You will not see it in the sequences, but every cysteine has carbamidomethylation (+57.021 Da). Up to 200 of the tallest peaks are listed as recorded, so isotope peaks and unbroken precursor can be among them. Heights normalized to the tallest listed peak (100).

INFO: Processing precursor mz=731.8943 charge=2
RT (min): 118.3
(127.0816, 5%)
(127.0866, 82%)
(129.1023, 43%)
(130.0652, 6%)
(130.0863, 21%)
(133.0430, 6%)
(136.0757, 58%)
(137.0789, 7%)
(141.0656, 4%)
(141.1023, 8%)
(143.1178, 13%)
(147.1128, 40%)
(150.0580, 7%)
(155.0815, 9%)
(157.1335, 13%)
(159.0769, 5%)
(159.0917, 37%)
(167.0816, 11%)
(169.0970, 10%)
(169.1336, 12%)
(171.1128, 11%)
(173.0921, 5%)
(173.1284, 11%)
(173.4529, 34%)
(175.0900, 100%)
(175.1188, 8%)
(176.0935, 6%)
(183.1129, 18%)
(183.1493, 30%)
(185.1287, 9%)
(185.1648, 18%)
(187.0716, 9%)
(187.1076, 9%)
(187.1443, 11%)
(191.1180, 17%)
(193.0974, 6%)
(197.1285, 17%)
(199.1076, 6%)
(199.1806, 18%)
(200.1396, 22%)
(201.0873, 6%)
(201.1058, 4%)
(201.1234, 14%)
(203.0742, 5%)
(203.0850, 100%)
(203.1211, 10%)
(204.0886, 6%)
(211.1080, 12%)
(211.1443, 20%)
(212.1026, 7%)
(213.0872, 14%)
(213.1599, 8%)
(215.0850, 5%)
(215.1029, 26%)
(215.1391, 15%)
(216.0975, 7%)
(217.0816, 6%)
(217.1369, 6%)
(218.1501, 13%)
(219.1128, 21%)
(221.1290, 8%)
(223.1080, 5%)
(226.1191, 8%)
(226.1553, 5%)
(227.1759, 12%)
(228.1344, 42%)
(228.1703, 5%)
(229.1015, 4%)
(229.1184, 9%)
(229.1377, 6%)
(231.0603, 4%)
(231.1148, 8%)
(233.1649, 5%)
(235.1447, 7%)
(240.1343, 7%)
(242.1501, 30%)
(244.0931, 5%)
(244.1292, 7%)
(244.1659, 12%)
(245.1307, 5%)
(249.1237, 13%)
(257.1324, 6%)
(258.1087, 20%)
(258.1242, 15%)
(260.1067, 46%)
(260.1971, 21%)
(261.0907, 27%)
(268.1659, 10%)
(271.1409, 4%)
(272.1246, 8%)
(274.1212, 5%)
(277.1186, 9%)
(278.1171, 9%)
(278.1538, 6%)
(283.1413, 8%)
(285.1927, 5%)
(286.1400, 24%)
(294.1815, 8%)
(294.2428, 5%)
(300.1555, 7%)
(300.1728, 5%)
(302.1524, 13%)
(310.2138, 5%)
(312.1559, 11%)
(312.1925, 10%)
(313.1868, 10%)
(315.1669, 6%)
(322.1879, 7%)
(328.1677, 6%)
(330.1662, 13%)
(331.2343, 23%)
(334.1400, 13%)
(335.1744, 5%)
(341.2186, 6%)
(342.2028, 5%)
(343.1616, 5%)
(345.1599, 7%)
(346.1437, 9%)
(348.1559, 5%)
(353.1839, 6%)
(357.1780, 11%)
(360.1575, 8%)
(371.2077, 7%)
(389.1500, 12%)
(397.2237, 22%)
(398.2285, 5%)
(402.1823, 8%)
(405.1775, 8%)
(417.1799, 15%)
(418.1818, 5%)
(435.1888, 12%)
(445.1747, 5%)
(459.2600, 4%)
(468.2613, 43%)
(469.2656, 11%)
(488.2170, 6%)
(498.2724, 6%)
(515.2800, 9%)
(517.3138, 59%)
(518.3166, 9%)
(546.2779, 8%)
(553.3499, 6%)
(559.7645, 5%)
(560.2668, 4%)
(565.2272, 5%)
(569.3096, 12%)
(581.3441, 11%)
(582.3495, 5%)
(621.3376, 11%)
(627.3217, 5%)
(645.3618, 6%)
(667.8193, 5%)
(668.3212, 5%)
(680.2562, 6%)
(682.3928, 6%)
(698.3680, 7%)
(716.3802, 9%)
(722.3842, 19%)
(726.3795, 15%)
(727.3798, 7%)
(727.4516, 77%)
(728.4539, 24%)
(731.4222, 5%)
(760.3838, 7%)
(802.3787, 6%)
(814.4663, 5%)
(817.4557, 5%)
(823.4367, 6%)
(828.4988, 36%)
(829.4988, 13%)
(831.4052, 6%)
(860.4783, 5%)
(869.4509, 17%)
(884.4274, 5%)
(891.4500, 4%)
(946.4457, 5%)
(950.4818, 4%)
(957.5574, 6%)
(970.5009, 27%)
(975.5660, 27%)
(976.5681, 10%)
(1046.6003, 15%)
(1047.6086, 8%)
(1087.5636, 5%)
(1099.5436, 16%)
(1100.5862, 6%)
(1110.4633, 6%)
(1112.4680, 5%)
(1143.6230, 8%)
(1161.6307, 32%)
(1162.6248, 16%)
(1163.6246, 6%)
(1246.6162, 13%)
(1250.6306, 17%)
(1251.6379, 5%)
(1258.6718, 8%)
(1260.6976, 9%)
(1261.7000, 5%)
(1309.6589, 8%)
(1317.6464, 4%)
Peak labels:
203.0850  b2
175.0900  a2
727.4516  y6
517.3138  y4
468.2613  internal PIWA
129.1023  y1-H2O
147.1128  y1
159.0917  imm(W)
828.4988  y7
1161.6307  y10
975.5660  y8
728.4539  y6 iso1
286.1400  internal VDA
331.2343  y3
397.2237  internal PIW
260.1971  y2
130.0863  y1-NH3
1162.6248  y10 iso1
417.1799  b4
1046.6003  y9
829.4988  y7 iso1
302.1524  b3
334.1400  internal DAF
435.1888  internal DAFT
581.3441  internal PIWAL
469.2656  internal PIWA iso1
976.5681  y8 iso1
312.1925  internal TPI
1260.6976  y11
346.1437  internal MVD
518.3166  y4 iso1
294.1815  internal TPI-H2O
1143.6230  y10-H2O
1047.6086  y9 iso1
371.2077  internal IWA
498.2724  internal TPIW
488.2170  b5
176.0935  a2 iso1
1163.6246  y10 iso2
204.0886  b2 iso1
957.5574  y8-H2O
1261.7000  y11 iso1
418.1818  b4 iso1
582.3495  internal PIWAL iso1
398.2285  internal PIW iso1
459.2600  internal FTPI
Candidates:
1) AMVDAFTPIWALK (99%)
Modifications: none | Chemical formula: C70H107N15O17S | Calculated monoisotopic mass: 1461.7690 Da | Bonds covered: 10 of 12

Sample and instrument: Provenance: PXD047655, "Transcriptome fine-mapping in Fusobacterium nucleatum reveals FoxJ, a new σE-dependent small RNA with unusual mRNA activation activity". Material from Fusobacterium nucleatum subsp. nucleatum ATCC 23726 was analysed. Conditions of this sample: strain: ATCC 23726; material: cells; genome: NZ_CP028109.1. Protease used: trypsin. Fragmentation was carried out by HCD, with Orbitrap Fusion as the instrument.